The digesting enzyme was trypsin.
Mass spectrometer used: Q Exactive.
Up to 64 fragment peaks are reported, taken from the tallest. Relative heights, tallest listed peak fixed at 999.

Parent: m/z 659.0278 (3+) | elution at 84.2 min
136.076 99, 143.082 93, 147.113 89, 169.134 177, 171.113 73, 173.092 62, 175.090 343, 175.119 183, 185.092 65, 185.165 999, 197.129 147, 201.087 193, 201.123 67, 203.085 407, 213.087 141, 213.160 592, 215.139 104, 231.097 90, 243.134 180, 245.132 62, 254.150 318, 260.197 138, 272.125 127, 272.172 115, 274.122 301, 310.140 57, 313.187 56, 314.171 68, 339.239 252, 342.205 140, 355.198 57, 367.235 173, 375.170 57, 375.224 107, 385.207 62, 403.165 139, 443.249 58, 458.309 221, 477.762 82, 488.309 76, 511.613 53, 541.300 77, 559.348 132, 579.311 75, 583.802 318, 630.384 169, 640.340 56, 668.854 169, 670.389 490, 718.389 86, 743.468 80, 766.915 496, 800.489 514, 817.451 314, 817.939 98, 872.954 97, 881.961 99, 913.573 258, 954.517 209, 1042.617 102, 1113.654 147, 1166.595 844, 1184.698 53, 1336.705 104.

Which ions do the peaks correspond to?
{"y1": 175.119, "y4": 458.309, "y6": 670.389, "y7": 817.451, "y8": 954.517, "y8^2": 477.762, "y10": 1166.595, "y10^2": 583.802, "y11^2": 640.340, "y12": 1336.705, "y12^2": 668.854, "y13^2": 718.389, "y14^2": 766.915, "y16^2": 881.961, "b2": 213.160, "b3": 342.205, "b4": 443.249, "y16-18^2": 872.954, "a2": 185.165, "PV-28 internal": 169.134, "GL internal": 171.113, "PN[Deamidated]-28 internal": 185.092, "PV internal": 197.129, "PN[Deamidated] internal": 213.087, "LE-28 internal": 215.139, "ET internal": 231.097, "LE internal": 243.134, "PVG internal": 254.150, "TPVG internal": 355.198, "PVGL internal": 367.235, "PVGLPN[Deamidated] internal": 579.311}

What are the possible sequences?
  VLETPVGLPN[Deamidated]HFPDVIAR [98%]

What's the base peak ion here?
Identity of m/z 185.165: a2 - the first 2 residues (VL), charge 1+, minus CO.

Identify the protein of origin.
Pyruvate kinase (pyk, Q1CYU9), residues 347 to 364.

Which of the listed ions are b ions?
b2, b3 and b4.

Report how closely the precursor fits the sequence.
Theory gives m/z 659.0264; the error is then +2.1 ppm.